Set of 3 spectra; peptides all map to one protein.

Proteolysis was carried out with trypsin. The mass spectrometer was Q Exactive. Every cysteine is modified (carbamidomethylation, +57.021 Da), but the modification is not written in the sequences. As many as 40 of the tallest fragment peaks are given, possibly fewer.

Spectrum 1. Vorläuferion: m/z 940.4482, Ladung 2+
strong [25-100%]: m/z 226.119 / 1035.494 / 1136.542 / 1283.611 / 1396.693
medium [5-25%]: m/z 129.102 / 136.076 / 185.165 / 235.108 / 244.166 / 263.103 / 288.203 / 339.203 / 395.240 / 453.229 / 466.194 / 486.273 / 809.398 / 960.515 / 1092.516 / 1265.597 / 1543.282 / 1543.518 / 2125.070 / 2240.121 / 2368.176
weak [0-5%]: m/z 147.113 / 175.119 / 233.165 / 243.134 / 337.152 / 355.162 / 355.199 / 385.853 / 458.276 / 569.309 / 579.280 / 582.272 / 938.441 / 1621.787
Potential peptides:
- EEPQLFTPENIEMFR | 0.99
Peak assignments:
mz,ion
175.119,y1
226.119,int(PQ)
243.134,int(IE)
337.152,int(EPQ-H2O)
339.203,int(PQL)
355.162,int(EPQ)
453.229,y3
466.194,b4-H2O
486.273,int(PQLF)
579.280,b5-H2O
582.272,y4
809.398,y6
938.441,y7
1035.494,y8
1136.542,y9
1265.597,y10-H2O
1283.611,y10
1396.693,y11

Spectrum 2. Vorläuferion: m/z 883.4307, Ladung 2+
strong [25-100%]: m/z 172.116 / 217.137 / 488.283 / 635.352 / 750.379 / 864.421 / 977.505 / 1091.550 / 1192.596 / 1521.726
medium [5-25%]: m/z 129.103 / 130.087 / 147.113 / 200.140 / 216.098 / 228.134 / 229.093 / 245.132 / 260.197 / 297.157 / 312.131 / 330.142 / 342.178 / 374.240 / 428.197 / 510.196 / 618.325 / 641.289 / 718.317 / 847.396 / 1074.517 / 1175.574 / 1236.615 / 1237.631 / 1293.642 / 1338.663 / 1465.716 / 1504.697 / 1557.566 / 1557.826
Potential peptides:
- MIGGNTTNLNDFNNLK | 0.99
Peak assignments:
mz,ion
129.103,y1-H2O
130.087,y1-NH3
147.113,y1
200.140,int(NL-CO)
216.098,int(NT)
217.137,a2
228.134,int(NL)
229.093,int(NN)
245.132,b2
260.197,y2
330.142,int(GGNT)
342.178,int(NLN)
374.240,y3
488.283,y4
618.325,y5-NH3
635.352,y5
750.379,y6
847.396,y7-NH3
864.421,y7
977.505,y8
1074.517,y9-NH3
1091.550,y9
1175.574,y10-NH3
1192.596,y10
1293.642,y11
1504.697,y14-NH3
1521.726,y14

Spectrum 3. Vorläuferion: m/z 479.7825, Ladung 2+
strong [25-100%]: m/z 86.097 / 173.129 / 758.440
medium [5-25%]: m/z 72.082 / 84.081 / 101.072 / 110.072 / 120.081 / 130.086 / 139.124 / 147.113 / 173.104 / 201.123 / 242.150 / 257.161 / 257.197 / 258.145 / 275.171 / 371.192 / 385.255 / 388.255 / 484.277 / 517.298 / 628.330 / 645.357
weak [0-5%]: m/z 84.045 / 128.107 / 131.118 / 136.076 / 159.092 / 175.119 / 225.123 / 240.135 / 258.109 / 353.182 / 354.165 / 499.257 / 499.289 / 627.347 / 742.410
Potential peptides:
- SIIQELQK | 0.99
Peak assignments:
mz,ion
84.045,immonium E-H2O
84.081,immonium K-NH3
86.097,immonium L/I
101.072,immonium Q
130.086,y1-NH3
147.113,y1
173.129,a2
201.123,b2
242.150,int(IQ)
257.161,y2-H2O
258.109,int(QE)
258.145,y2-NH3
275.171,y2
353.182,int(IQE-H2O)
371.192,int(IQE)
388.255,y3
484.277,int(IIQE)
499.289,y4-H2O
517.298,y4
627.347,y5-H2O
628.330,y5-NH3
645.357,y5
758.440,y6

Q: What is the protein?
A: Ribonucleoside-diphosphate reductase subunit beta (nrdB, A0A0B7GXB1, Treponema phagedenis).

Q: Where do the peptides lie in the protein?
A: MIGGNTTNLNDFNNLK (27-42), SIIQELQK (234-241), EEPQLFTPENIEMFR (242-256).

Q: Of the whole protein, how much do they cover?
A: Coverage 11% (39/351 residues).